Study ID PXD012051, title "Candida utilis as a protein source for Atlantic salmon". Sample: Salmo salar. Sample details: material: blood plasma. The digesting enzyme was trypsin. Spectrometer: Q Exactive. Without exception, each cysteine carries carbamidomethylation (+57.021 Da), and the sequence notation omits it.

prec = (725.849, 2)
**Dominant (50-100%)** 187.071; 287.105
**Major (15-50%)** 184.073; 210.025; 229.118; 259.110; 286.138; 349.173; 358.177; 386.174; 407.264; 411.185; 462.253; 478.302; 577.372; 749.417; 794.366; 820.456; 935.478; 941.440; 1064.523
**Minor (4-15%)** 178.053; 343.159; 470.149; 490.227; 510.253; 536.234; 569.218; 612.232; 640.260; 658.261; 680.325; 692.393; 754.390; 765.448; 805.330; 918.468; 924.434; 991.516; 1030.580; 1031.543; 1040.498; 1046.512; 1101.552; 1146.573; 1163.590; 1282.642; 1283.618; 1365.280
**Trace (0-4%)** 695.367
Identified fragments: 349.17 is y3; 462.25 is y4; 680.33 is y6; 794.37 is y7; 941.44 is y8; 1040.50 is y9; 411.19 is b4; 510.25 is b5
Candidates, best first:
1. [-17.0265]-QLGEVFNSMISDK (99%)
PTMs: cyclisation to pyroglutamate on the N-terminus | Formula: C63H99N15O22S | Calculated mass: 1449.6810 Da | Explained intensity: 16% | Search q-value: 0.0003 | Organism: Salmo salar | Precursor neutral mass: 1449.683 Da | Order not fixed by the main ion series: Q1-E4, S8-M9, S11-K13